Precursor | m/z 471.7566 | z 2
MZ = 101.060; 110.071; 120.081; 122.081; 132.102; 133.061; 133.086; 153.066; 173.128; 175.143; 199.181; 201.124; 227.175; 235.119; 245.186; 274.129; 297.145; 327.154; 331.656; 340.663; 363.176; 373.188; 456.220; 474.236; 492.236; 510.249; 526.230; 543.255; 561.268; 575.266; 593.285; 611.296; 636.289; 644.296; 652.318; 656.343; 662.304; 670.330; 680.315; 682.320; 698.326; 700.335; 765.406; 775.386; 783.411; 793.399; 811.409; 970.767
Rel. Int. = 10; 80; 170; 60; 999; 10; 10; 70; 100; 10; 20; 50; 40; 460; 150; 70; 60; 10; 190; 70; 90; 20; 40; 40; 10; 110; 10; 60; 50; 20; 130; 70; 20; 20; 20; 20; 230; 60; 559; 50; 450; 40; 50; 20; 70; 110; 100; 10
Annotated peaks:
m/z 132.102: y1
m/z 245.186: y2
m/z 235.119: b2
m/z 363.176: b4
m/z 510.249: b5
m/z 611.296: b6
m/z 698.326: b7
m/z 811.409: b8
m/z 227.175: y2-H2O
m/z 274.129: b3-H2O
m/z 492.236: b5-H2O
m/z 593.285: b6-H2O
m/z 297.145: b6-H2O 2+
m/z 680.315: b7-H2O
m/z 340.663: b7-H2O 2+
m/z 793.399: b8-H2O
m/z 670.330: a7
m/z 783.411: a8
m/z 173.128: int(SI-CO)
m/z 201.124: int(SI)
m/z 373.188: int(PGAF)
m/z 474.236: int(PGAFT)
m/z 561.268: int(PGAFTS)
m/z 110.071: immonium H
m/z 120.081: immonium F
Proposed sequence: HPGAFTSIL (99%)
Modified residues: none | Chemical formula: C44H67N11O12 | Matched intensity: 80% | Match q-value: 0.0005 | Stretches of unproven order: H1-P2, G3-A4

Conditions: The sample is from Mus musculus. Conditions of this sample: material: brain. Enzymatic digestion was performed using trypsin. Instrument for these spectra: Q Exactive.